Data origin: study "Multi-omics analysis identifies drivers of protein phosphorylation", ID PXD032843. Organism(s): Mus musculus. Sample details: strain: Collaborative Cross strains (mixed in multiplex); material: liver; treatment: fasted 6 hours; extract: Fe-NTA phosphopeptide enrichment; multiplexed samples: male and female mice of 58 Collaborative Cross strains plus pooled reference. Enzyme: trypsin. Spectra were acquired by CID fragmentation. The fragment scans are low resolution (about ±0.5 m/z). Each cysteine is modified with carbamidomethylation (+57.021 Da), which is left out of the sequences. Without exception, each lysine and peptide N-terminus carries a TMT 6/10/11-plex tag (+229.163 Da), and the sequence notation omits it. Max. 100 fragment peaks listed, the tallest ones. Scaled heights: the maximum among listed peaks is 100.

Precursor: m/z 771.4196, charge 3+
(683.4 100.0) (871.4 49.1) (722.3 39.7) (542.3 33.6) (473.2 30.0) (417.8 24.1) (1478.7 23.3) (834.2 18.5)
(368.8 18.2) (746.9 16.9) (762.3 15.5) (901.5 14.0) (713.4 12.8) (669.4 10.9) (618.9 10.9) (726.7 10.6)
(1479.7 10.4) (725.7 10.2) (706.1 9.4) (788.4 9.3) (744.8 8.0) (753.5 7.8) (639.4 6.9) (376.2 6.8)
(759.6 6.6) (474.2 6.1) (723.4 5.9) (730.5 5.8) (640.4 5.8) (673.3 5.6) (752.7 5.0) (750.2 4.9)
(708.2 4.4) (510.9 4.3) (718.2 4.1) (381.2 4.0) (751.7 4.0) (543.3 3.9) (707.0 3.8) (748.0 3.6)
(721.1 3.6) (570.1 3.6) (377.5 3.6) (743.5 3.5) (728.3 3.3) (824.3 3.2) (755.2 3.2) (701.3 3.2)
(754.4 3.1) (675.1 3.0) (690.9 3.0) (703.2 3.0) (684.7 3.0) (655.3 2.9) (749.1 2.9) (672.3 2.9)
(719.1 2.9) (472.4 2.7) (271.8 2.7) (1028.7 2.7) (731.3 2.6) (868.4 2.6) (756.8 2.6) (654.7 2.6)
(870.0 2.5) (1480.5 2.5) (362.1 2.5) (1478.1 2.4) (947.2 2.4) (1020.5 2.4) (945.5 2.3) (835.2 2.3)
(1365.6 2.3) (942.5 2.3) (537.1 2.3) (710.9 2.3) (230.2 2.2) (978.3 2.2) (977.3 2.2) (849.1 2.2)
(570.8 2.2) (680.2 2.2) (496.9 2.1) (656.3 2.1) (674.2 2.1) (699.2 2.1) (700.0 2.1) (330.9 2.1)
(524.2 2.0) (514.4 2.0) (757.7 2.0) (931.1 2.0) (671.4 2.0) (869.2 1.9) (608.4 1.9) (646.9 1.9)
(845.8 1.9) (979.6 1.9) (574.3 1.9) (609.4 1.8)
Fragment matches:
- y1 +K, 376.2
- y2 +P, 473.2
- y5 +PPS[Phospho], 834.2
- y5^2+, 417.8
- y11^2+, 744.8
- b5, 753.5
- b6 +A, 824.3
- b8 +PV, 1020.5
- b10^2+ +SE, 618.9
- b11 +E, 1365.6
- b11^2+, 683.4
- b12 +L, 1478.7
- b13^2+ +P, 788.4
- y3-98, 542.3
- y4-98, 639.4
- y5-98^2+, 368.8
- b15-98^2+, 871.4
- y3-98 isotope, 543.3
- b5 isotope, 754.4
- y5 isotope, 835.2
- b12 isotope, 1479.7
What it could be:
  ARPAQAPVSEELPPS[Phospho]PK	almost certain
Calculated monoisotopic mass: 2311.2343 Da; Mass error: +1.2 ppm; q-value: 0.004; Protein's organism: Mus musculus; Order not fixed by the main ion series: A1-Q5, P7-V8, S9-E10, P14-S15